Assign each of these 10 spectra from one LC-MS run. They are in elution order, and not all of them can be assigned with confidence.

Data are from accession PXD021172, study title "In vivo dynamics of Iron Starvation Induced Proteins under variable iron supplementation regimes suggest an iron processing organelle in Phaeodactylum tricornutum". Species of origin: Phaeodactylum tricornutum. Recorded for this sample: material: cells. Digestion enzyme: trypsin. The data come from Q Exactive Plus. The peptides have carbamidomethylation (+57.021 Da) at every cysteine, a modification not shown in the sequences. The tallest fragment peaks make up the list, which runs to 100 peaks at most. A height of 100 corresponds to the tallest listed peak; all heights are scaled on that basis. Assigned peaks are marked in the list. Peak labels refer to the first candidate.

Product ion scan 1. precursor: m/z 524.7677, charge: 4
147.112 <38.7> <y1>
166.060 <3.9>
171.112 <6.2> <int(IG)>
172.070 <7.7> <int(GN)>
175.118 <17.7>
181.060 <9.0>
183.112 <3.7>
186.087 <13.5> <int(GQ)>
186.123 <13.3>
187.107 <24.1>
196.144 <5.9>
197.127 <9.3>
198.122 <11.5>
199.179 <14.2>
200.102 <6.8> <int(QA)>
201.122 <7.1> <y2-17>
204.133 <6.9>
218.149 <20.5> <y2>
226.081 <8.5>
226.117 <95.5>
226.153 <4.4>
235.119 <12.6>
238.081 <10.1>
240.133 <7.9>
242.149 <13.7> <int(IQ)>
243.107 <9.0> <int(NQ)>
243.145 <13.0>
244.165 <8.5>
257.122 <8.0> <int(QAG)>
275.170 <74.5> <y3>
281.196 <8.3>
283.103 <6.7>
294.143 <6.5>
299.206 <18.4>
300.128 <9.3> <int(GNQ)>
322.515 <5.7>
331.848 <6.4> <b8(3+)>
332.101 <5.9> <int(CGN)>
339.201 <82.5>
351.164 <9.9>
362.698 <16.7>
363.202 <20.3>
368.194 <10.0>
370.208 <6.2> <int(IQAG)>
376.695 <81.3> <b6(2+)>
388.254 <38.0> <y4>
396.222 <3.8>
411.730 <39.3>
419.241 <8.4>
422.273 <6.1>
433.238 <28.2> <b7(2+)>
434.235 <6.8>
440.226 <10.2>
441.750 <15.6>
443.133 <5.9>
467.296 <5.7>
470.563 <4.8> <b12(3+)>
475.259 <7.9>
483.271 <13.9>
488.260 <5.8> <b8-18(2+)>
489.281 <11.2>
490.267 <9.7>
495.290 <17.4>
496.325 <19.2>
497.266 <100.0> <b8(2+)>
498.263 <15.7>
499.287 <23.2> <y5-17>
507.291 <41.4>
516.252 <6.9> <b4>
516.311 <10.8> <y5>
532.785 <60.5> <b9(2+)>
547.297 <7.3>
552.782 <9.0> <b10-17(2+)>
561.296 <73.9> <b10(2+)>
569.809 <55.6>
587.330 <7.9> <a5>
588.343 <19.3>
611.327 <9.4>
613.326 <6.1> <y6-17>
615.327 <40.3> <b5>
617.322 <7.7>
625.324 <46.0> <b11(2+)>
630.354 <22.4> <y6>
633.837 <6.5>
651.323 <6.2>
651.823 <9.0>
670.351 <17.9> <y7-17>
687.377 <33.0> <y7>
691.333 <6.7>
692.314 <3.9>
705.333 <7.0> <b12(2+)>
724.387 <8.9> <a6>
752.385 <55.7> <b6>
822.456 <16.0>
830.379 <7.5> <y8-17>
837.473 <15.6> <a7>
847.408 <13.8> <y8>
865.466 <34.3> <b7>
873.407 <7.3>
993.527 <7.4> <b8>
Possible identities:
1. MREVVHIQAGQCGNQIGAK [0.99]
Modifications: only the fixed ones
Calculated mass: 2095.0415 Da
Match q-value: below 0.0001
Precursor neutral mass: 2095.042 Da

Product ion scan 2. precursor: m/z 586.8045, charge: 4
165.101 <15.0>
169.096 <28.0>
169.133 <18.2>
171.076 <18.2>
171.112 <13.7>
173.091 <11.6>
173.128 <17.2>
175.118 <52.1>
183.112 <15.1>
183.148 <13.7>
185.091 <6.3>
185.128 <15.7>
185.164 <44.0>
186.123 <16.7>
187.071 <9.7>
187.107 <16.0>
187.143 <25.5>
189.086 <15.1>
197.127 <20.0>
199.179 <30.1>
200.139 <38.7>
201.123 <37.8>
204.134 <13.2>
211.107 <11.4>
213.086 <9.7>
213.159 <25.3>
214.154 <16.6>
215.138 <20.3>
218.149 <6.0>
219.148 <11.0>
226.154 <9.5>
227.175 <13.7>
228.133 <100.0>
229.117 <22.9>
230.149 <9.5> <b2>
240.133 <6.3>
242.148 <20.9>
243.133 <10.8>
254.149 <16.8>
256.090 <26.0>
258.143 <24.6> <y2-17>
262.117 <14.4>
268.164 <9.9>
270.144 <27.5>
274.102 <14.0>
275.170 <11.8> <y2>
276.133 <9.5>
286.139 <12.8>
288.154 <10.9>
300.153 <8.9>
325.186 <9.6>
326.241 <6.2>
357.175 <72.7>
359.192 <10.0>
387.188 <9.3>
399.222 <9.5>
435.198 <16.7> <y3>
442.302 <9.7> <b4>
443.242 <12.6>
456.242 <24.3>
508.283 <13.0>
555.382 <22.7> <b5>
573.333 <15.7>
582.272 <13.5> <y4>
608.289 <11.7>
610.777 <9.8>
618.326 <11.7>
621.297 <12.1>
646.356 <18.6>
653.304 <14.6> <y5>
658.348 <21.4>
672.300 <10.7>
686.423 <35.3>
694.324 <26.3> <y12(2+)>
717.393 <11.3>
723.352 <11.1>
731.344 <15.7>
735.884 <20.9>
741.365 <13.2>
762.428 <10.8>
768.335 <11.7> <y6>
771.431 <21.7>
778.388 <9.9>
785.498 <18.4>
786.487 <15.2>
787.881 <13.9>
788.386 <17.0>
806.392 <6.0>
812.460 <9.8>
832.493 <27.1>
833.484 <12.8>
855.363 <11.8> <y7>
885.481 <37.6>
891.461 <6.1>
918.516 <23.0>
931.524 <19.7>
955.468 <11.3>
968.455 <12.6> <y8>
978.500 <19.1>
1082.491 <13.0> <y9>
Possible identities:
1. TKVLLVSTDPAHNLSDAFCQK [0.90]
Modifications: only the fixed ones
Calculated mass: 2343.1893 Da
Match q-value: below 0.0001
Precursor neutral mass: 2343.189 Da

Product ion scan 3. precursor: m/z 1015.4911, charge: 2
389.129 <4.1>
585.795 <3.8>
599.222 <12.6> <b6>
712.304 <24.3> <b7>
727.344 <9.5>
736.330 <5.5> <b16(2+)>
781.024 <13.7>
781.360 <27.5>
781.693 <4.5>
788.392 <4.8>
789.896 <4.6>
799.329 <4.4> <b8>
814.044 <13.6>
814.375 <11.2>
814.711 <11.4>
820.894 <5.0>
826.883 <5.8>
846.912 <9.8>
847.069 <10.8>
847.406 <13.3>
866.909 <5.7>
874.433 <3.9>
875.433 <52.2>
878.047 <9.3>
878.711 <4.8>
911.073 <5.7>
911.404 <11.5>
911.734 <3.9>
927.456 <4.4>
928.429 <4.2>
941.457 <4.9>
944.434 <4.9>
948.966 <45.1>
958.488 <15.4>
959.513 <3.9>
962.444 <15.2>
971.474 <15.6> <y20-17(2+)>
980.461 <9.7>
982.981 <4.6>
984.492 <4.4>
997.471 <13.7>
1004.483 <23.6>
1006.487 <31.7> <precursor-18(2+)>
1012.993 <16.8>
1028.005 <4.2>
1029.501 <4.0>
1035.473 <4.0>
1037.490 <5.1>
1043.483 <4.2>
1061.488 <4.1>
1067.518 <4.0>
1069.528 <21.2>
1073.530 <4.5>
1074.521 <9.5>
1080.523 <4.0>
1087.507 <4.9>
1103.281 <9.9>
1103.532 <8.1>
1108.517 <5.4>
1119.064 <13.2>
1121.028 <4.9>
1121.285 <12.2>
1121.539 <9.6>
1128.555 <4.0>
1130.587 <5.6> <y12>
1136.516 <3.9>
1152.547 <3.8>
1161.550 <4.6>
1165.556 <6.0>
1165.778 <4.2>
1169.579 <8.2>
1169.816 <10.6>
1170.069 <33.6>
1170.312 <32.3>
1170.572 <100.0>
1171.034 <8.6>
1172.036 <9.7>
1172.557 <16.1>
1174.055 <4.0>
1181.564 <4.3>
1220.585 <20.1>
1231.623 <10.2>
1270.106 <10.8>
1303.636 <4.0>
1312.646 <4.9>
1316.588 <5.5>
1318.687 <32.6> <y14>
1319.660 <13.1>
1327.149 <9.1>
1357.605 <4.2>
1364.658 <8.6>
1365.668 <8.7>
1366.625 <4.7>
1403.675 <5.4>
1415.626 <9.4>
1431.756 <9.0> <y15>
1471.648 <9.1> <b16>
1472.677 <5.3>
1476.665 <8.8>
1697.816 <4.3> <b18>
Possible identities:
1. AGDMSHISTGGGASLELLEGK [0.90]
Modifications: none
Calculated mass: 2028.9786 Da
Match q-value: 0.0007
Precursor neutral mass: 2028.968 Da

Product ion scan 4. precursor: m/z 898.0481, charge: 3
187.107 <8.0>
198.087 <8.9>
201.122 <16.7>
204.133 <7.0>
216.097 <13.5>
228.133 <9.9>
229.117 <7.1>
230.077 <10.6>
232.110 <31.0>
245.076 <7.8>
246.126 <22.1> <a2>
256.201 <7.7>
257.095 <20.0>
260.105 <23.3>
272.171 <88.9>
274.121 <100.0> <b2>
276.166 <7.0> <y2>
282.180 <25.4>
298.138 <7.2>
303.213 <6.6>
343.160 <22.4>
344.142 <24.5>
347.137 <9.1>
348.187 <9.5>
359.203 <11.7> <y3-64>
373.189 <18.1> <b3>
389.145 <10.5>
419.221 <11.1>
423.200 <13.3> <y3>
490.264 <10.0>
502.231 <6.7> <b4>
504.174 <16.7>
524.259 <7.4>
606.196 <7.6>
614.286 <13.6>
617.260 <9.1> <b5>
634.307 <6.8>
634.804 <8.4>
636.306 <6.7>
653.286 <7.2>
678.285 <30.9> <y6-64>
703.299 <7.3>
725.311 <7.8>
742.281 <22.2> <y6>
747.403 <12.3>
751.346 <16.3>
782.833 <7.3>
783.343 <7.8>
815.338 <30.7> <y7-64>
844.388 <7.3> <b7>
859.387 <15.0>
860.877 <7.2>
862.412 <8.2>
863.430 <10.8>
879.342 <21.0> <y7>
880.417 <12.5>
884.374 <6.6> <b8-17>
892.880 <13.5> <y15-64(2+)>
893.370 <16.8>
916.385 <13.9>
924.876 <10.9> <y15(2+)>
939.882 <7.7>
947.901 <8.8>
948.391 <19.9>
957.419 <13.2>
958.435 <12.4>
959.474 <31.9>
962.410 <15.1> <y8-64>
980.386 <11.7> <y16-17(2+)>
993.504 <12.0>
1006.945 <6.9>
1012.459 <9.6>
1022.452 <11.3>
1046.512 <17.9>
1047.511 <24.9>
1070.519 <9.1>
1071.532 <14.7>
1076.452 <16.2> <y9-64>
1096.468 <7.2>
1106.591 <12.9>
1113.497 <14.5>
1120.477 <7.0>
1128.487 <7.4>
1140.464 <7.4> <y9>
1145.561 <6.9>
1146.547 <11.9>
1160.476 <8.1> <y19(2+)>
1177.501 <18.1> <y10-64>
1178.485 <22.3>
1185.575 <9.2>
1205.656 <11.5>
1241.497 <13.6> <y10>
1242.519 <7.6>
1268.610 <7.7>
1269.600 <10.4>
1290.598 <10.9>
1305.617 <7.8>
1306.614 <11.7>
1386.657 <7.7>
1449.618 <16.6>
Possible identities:
1. LCVEDVQGYNCLTNFHGM(+15.99)DM(+15.99)TR [0.99]
Modifications: oxidation on M18 and oxidation on M20
Calculated mass: 2691.1186 Da
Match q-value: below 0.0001
Precursor neutral mass: 2691.122 Da
Probable co-eluting peptide: NDLVGHTGYLNTVCVSPDGSLAASGGK (3+), giving y2 204.133, b2 230.077, b3 343.160, y4 348.187, y5 419.221, y6 490.264, b6 636.306, y11 959.474, y12 1046.512, b10 1070.519

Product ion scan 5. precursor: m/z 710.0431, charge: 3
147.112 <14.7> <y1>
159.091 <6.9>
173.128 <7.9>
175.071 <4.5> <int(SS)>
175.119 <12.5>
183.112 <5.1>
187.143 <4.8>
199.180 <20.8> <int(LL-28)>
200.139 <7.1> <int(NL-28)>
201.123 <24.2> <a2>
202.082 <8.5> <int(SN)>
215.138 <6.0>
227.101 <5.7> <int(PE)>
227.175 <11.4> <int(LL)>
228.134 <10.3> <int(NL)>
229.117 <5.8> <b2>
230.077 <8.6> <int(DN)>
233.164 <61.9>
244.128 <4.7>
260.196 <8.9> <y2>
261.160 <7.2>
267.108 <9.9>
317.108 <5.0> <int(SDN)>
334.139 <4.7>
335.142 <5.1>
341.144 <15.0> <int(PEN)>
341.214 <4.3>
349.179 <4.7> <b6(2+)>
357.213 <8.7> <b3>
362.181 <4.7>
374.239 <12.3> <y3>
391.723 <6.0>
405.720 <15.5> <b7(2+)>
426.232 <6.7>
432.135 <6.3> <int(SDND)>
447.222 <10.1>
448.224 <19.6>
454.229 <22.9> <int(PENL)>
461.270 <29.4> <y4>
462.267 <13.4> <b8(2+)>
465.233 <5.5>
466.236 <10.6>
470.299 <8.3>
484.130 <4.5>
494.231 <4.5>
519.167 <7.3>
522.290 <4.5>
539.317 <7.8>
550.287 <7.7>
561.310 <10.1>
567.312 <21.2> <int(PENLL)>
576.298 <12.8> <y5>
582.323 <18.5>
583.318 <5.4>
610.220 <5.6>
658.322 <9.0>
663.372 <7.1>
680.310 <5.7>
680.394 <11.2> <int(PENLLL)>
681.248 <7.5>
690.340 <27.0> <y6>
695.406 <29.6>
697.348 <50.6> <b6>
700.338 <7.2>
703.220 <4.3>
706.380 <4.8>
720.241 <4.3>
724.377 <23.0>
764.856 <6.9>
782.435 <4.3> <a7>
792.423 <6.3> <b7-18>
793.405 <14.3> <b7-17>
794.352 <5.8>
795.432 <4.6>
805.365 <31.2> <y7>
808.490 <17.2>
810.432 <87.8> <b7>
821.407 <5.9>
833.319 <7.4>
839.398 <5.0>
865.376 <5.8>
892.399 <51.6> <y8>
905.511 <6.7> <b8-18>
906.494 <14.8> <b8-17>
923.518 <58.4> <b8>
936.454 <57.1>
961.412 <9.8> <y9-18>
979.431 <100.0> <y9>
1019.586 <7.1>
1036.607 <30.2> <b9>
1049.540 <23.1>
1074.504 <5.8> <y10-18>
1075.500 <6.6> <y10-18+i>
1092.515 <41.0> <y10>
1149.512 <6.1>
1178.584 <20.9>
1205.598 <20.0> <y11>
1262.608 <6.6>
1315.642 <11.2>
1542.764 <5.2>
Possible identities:
1. DLKPENLLLLSSDNDSNIK [0.99]
Modifications: none
Calculated mass: 2127.1059 Da
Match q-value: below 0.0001
Precursor neutral mass: 2127.107 Da
Probable co-eluting peptide: FINDQDHALAAVGGIHELPDYTWVR (4+), giving y1 175.119, b2 261.160, y4 561.310, y5 724.377, y6 839.398, y7 936.454, y8 1049.540, y9 1178.584, y10 1315.642, y13 1542.764

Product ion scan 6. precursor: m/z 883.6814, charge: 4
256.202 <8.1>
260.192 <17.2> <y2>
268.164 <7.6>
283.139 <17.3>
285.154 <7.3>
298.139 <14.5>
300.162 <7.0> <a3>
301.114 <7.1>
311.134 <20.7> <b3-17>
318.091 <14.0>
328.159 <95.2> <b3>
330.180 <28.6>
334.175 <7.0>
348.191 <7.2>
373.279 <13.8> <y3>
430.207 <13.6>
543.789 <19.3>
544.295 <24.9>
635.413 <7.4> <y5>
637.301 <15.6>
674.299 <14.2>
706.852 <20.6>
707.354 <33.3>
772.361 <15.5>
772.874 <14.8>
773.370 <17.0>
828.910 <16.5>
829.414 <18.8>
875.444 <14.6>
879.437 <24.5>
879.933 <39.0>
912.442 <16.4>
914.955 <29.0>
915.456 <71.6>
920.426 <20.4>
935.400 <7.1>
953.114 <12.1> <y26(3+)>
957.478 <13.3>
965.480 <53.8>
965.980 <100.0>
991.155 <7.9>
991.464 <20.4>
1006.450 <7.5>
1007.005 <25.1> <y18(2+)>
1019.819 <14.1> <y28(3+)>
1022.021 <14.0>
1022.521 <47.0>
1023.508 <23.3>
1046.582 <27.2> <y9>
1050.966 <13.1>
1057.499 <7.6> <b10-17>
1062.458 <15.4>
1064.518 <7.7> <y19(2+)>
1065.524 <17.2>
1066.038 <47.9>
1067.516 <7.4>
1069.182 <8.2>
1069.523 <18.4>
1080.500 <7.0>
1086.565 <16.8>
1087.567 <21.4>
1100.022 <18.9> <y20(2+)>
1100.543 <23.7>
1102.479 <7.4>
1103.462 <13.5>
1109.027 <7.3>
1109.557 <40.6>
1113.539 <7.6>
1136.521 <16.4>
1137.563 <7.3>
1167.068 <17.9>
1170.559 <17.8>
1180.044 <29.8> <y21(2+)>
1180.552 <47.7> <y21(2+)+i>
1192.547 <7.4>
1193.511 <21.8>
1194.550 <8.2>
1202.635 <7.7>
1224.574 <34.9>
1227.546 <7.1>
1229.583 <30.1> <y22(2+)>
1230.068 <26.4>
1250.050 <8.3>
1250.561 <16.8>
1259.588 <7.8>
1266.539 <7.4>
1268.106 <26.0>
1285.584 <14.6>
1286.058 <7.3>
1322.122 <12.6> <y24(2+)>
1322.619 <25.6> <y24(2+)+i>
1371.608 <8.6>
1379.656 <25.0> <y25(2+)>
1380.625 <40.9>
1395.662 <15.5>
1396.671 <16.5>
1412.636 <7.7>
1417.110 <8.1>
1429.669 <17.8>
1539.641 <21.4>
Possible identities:
1. NNVFSLVDGQVCADHDRSEGEGVGPQEYVLIK [0.90]
Modifications: only the fixed ones
Calculated mass: 3530.6736 Da
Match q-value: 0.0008
Precursor neutral mass: 3530.696 Da

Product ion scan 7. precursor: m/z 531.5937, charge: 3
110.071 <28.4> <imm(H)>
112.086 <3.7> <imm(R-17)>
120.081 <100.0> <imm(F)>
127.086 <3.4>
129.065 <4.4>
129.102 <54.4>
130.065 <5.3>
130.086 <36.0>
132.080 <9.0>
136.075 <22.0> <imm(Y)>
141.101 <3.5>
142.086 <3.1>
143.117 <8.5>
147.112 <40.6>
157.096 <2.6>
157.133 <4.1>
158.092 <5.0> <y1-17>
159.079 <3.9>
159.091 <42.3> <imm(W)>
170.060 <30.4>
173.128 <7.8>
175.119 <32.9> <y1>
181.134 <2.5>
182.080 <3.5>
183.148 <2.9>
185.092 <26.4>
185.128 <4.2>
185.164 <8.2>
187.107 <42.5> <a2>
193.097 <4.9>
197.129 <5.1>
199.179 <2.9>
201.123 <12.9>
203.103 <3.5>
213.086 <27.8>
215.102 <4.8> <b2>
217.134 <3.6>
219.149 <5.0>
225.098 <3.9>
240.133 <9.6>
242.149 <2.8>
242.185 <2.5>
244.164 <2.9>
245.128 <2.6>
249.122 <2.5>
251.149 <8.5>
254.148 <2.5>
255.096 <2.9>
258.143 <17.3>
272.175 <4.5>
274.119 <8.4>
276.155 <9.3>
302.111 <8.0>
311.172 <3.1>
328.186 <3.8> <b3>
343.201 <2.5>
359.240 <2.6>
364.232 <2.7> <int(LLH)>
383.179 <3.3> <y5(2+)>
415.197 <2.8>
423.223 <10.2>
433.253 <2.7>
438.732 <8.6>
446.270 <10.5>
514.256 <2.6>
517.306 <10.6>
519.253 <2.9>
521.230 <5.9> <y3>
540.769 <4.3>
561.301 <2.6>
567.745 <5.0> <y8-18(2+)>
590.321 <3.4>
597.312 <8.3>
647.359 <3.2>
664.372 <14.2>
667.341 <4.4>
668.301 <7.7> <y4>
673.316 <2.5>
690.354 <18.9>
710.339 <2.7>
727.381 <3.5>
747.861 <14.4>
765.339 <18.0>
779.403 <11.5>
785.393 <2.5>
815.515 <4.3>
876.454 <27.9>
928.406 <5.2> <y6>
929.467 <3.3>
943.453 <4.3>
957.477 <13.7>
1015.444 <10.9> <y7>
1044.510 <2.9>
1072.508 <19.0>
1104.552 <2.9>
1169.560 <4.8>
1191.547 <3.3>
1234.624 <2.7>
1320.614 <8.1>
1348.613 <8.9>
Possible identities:
1. DVLLHSYPFCWR [0.99]
Modifications: only the fixed ones
Calculated mass: 1591.7606 Da
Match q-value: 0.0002
Precursor neutral mass: 1591.759 Da

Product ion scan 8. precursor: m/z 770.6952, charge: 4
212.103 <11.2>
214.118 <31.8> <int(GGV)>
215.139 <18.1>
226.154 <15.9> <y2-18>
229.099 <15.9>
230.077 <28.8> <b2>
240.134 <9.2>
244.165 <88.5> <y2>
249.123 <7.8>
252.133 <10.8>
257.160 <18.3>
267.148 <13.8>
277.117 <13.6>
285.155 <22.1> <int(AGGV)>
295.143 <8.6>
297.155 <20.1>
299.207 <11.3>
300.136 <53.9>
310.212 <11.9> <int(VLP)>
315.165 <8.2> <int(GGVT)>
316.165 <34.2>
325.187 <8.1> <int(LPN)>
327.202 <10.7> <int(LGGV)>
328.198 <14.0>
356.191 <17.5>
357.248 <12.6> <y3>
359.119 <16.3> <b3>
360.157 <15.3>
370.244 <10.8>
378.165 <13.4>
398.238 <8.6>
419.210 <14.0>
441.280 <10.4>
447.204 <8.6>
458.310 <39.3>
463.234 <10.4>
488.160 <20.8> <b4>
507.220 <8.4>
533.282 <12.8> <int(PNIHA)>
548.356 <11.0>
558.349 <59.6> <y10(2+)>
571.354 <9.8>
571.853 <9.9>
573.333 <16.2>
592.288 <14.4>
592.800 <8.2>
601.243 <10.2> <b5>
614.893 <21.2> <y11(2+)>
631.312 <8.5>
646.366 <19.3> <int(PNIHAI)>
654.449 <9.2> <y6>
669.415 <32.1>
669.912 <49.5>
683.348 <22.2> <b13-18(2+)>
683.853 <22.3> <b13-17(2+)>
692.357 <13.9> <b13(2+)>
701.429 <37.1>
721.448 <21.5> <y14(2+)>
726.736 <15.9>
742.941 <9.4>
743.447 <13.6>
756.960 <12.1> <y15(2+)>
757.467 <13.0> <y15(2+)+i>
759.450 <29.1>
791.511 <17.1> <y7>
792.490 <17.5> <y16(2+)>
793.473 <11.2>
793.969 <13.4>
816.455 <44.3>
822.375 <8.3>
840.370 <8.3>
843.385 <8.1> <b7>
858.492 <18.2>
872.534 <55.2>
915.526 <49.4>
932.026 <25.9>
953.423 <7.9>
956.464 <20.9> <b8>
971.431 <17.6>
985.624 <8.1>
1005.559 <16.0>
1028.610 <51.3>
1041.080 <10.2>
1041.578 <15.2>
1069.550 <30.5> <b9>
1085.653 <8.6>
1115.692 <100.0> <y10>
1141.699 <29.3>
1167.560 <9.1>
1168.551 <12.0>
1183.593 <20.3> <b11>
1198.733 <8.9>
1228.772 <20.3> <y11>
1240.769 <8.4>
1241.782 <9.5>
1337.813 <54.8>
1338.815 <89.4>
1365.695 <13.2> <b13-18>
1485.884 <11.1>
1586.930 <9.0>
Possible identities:
1. NDEELNKLLGGVTIAAGGVLPNIHAILLPK [0.99]
Modifications: none
Calculated mass: 3078.7441 Da
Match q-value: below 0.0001
Precursor neutral mass: 3078.752 Da
Probable co-eluting peptide: MPAFFETFPVILVDKDGIIR (3+), giving b2 229.099, b3 300.136, b4 447.204, y4 458.310, y5 573.333, y6 701.429, y7 816.455, y8 915.526, b8 971.431, y9 1028.610, y12 1337.813

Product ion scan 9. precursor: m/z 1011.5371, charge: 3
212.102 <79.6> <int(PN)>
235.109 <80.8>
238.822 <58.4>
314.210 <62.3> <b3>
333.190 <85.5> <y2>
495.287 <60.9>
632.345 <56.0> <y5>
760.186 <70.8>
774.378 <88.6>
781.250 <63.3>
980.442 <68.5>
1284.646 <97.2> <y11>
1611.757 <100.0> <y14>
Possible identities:
1. TVLLSIQALLSAPNPDDPLDNNVAEVWK [0.60]
Precursor neutral mass: 3031.589 Da

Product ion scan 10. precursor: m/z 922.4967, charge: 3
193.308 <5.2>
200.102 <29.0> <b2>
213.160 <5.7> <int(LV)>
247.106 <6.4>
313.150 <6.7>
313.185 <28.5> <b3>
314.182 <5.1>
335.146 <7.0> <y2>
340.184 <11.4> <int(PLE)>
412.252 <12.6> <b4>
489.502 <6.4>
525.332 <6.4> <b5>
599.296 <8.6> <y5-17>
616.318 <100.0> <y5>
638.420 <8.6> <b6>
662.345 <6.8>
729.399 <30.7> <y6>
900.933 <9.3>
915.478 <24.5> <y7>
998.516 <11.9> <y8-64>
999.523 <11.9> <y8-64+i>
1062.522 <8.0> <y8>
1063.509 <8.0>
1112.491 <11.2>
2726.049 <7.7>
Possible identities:
1. AQLVLIANDVDPLELVM(+15.99)WLPALCR [0.90]
Modifications: oxidation on M17
Calculated mass: 2764.4656 Da
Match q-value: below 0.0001
Precursor neutral mass: 2764.468 Da